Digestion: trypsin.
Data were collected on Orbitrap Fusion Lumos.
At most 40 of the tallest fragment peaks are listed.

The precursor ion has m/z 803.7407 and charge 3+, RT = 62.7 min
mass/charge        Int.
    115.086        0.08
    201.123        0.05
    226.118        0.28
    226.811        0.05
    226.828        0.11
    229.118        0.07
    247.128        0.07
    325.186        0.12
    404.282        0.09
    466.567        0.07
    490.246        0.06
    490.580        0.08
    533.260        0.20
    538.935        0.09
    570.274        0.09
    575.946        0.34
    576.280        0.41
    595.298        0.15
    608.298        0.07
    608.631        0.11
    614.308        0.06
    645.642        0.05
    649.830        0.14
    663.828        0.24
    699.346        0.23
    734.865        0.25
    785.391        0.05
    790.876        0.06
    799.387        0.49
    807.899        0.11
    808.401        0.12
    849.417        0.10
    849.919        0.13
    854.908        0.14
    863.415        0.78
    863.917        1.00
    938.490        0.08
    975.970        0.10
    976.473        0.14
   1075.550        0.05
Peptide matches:
- (tmtpro)-VYAGNEHNHAAQ(deam)QPQVLDI (probable, 90%)
- (tmtpro)-VYAGNEHNHAAQQ(deam)PQVLDI (outside chance, 5%)
Same sequence; the site is what is uncertain.
PTMs: a TMTpro tag on the N-terminus and deamidation on Q12; Molecular formula: C99[13C]7H162N28[15N]2O34; Mass error: -1.8 ppm; Share of listed intensity explained: 63%; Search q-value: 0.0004
Annotation (top candidate):
b13^2 M+1	863.917
b13^2	863.415
b12^2	799.387
int. QP	226.118
b11^2	734.865
b9^2	663.828
b10^2	699.346
b8^2	595.298
b15^2 M+1	976.473
b13-NH3^2	854.908
int. PQV	325.186
b15^2	975.970
b1	404.282
b6	938.490
y2	247.128
y2-H2O	229.118
b12-NH3^2	790.876
b7	1075.550